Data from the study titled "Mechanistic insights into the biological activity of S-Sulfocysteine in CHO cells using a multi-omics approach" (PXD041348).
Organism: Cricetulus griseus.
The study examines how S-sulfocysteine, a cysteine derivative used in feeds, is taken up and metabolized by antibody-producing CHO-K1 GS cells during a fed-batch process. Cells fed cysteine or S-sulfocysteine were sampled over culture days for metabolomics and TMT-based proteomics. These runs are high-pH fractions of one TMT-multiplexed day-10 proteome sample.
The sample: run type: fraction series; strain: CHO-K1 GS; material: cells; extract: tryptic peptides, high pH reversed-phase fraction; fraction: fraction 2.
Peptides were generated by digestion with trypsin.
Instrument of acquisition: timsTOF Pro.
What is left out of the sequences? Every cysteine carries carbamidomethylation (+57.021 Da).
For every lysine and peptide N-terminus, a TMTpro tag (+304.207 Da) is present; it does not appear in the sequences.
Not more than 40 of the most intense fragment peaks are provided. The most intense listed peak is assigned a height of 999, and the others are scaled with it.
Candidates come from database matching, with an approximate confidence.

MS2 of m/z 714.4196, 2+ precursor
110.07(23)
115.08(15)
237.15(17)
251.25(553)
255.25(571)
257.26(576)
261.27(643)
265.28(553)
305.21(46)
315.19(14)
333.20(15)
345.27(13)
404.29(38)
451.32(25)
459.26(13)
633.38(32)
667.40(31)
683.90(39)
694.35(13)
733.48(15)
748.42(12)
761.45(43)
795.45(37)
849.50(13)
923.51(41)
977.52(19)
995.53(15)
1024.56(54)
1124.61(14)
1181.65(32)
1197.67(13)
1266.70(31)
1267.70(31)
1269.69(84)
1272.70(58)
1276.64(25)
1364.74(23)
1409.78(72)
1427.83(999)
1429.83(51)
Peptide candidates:
1) VTQQSEK: probable
Mods: only the fixed ones
Calculated monoisotopic mass: 1426.8277 Da
Explained intensity: 28%
Cleavages seen: 5 of 6
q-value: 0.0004
Neutral mass: 1426.825 Da
Residues the ladder does not order: S5-E6
Peak assignments:
  451.32 y1
  667.40 y3
  795.45 y4
  923.51 y5
  1024.56 y6
  404.29 b1
  633.38 b3
  761.45 b4
  977.52 b6
  1427.83 precursor
  305.21 whole tag